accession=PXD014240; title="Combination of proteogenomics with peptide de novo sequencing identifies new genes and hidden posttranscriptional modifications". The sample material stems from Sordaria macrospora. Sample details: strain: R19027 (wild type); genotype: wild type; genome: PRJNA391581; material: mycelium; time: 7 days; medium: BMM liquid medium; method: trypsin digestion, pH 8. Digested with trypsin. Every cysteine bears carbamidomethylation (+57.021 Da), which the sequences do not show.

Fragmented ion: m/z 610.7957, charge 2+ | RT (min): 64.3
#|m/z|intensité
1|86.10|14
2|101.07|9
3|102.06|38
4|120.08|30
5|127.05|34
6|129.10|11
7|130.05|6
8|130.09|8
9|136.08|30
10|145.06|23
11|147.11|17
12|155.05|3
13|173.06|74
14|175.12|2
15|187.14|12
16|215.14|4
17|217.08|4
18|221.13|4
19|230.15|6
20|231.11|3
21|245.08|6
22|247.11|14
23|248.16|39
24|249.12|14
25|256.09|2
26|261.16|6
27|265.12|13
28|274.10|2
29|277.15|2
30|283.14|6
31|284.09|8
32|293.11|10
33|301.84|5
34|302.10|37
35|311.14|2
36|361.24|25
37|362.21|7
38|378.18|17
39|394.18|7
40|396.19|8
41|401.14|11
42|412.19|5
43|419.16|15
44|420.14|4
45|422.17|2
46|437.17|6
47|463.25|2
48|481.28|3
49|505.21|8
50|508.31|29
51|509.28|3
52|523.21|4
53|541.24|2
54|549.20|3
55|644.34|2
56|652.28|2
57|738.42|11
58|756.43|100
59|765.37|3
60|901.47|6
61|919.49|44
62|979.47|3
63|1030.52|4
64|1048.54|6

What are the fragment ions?
y(1) = 147.11 | y(2) = 248.16 | y(3) = 361.24 | y(4) = 508.31 | y(6) = 756.43 | y(7) = 919.49 | y(8) = 1048.54 | b(2) = 173.06 | b(3) = 302.10 | y(1)-H2O = 129.10 | y(1)-NH3 = 130.09 | y(2)-H2O = 230.15 | y(6)-H2O = 738.42 | y(8)-H2O = 1030.52 | b(2)-H2O = 155.05 | b(3)-H2O = 284.09 | a(2) = 145.06 | a(3) = 274.10 | internal LT-CO = 187.14 | internal LT = 215.14 | internal DE-CO = 217.08 | internal FT-CO = 221.13 | internal FT-H2O = 231.11 | internal DE = 245.08 | internal FT = 249.12 | internal FL = 261.16 | internal EY-CO = 265.12 | internal YF-CO = 283.14 | internal EY = 293.11 | internal YF = 311.14 | internal TFL = 362.21 | internal FTF-H2O = 378.18 | internal YFT-H2O = 394.18 | internal FTF = 396.19 | internal YFT = 412.19 | internal TFLT = 463.25 | internal FTFL = 509.28 | immonium L/I = 86.10 | immonium E = 102.06 | immonium F = 120.08 | immonium Y = 136.08

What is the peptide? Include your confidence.
GDEYFTFLTK (prob. 0.99)